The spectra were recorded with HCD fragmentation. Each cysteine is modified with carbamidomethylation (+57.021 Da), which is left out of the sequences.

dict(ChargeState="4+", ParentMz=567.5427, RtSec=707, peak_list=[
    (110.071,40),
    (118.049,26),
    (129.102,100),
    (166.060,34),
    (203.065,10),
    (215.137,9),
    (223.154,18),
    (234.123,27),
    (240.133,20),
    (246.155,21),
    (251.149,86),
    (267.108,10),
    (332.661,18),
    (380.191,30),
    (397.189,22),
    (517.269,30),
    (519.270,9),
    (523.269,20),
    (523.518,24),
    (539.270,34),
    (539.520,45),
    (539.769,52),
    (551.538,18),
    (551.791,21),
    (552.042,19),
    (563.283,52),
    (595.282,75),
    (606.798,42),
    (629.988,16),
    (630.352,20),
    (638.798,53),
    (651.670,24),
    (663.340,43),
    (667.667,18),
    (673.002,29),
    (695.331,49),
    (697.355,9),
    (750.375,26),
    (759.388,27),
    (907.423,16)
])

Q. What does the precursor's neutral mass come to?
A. 2266.142 Da. Working: subtract the proton mass 1.00728 from the m/z, then multiply by 4.

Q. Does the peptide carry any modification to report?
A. Yes, list oxidation on M15.

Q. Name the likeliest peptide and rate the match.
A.
1) LHELQEKLSPLGEEM[+15.9949]RDRA [very high, 99%]

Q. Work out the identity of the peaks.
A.
110.071 → immonium H
223.154 → a2
246.155 → y2
251.149 → b2
267.108 → internal HE
332.661 → y5++
380.191 → b3
539.270 → y18++++
539.520 → y18++++ isotope
539.769 → y18++++ 2nd isotope
551.538 → parent-CH4SO++++
551.791 → parent-CH4SO++++ isotope
552.042 → parent-CH4SO++++ 2nd isotope
563.283 → parent-NH3++++
595.282 → y10++
606.798 → y11-CH4SO++
629.988 → y16+++
638.798 → y11++
673.002 → y17+++
750.375 → b6
759.388 → y13++